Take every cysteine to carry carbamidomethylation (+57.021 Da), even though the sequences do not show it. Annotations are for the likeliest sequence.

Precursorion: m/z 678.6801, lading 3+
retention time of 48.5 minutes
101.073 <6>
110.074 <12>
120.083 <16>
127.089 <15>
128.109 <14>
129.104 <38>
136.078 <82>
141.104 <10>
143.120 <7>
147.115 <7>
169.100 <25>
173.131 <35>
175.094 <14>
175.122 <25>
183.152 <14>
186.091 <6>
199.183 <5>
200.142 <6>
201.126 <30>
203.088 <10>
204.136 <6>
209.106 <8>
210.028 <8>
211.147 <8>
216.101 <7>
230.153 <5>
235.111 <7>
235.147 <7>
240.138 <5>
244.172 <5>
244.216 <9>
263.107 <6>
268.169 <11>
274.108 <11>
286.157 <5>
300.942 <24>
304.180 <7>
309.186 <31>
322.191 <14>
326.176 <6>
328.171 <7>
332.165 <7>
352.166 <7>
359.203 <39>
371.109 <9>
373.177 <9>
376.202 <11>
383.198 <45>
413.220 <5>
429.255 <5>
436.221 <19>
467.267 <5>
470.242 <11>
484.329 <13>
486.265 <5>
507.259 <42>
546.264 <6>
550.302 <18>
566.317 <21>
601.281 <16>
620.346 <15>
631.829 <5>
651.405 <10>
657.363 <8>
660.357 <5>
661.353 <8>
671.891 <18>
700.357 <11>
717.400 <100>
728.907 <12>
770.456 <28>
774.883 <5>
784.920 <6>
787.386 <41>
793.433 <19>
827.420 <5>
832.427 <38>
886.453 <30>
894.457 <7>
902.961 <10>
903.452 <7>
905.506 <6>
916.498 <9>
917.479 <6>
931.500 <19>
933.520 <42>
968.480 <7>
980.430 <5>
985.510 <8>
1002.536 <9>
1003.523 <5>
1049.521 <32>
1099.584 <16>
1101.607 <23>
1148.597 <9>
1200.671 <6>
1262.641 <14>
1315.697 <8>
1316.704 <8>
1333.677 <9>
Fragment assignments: 147.12: y1 +K | 413.22: y3 +HE | 470.24: y4 +G | 601.28: y5 +M | 700.36: y6 +V | 787.39: y7 +S | 886.45: y8 +V | 1049.52: y9 +Y | 1148.60: y10 +V | 1262.64: y11 +N | 631.83: y11^2+ | 1333.68: y12 +A | 774.88: y14^2+ +SQ | 201.13: b2 +VT | 373.18: b4 +GD | 486.27: b5 +L | 985.51: b10 | 129.10: y1-18 | 240.14: b3-18 | 968.48: b10-17 | 173.13: a2 | 230.15: a3 | 274.11: internal TGD | 101.07: imm Q | 110.07: imm H | 136.08: imm Y
Peptide candidates:
  VTGDLSQANVYVSVMGHEK, 0.99
Formula: C87H140N24O30S | Precursor mass error: +14.6 ppm | Matched intensity: 30% | Cleavages seen: 14 of 18 | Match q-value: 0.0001 | Organism: Brochothrix thermosphacta
Looks chimeric with: KLTEQGIYPAVDPLASSSR, 3+, precursor 678.04. Ions: 175.12: y1 | 436.22: y4 | 507.26: y5 | 620.35: y6 | 657.36: b6 | 717.40: y7 | 770.46: b7 | 832.43: y8 | 931.50: y9 | 933.52: b8 | 1002.54: y10 | 1099.58: y11 | 1101.61: b10 | 1200.67: b11

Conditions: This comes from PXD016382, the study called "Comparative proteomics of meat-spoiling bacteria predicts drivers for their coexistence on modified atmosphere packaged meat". Experimental condition: material: bacterial cells; medium: meat simulation medium; time: exponential growth phase. The peptides result from digestion with trypsin. Instrument: Q Exactive HF-X, HCD.